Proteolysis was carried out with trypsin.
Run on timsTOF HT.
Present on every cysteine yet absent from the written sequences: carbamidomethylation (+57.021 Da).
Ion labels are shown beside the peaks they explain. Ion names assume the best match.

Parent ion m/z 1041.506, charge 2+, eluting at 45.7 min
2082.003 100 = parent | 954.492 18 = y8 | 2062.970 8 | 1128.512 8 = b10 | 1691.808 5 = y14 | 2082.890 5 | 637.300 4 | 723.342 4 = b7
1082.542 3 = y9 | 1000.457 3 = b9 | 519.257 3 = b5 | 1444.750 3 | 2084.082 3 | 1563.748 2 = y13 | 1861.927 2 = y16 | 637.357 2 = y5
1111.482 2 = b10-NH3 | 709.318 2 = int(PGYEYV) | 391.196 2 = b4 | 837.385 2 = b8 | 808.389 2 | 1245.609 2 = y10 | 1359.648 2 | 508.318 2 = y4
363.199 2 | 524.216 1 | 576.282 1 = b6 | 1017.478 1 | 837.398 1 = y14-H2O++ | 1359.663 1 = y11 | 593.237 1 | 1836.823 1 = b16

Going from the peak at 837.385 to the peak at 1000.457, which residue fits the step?
Difference 163.072, in line with tyrosine (Y) (residue mass 163.063).

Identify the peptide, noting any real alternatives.
1. YGGIQGFNYQPGYEYVVK (prob. 99%)

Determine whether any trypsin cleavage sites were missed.
No, none.